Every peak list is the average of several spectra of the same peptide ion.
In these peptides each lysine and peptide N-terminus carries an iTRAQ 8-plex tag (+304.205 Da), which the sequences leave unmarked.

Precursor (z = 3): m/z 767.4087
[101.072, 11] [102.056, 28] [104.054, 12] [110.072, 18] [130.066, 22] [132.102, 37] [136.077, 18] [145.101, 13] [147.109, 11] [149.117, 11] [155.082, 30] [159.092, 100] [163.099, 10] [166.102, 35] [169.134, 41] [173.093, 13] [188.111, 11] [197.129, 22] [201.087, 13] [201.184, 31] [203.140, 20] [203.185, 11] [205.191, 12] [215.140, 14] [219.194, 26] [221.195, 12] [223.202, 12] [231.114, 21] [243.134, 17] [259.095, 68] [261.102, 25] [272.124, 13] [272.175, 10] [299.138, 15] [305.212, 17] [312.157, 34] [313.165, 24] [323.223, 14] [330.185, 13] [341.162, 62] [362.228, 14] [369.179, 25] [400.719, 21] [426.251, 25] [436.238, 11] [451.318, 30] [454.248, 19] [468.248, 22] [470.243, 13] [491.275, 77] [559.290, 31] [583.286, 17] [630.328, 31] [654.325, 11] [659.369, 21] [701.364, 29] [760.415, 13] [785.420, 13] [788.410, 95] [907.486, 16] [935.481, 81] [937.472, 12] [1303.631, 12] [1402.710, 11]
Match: GEPAEFPVN[Deamidated]GVIPGWIEAL, near certain
Monoisotopic mass: 2299.2043 Da; Explained intensity: 48%; Source protein: FKBP-type 22 kDa peptidyl-prolyl cis-trans isomerase (fklB, P0A9L3); Species: Escherichia coli; Stretches of unproven order: P3-A4, P7-G10, P13-E17
Explained peaks:
102.056 → imm. E
132.102 → y1
159.092 → imm. W
203.140 → y2
272.124 → internal VN[Deamidated]G
305.212 → whole tag
312.157 → internal PVN[Deamidated]
341.162 → internal PGW
362.228 → b1
369.179 → internal PVN[Deamidated]G
454.248 → internal IPGW
468.248 → internal PVN[Deamidated]GV
491.275 → b2
583.286 → internal PGWIE
654.325 → internal PGWIEA
659.369 → b4
760.415 → a5
785.420 → y7
788.410 → b5
907.486 → a6
935.481 → b6
1303.631 → b10
1402.710 → b11

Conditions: The sample analysed here came from Escherichia coli. Fragmentation = HCD.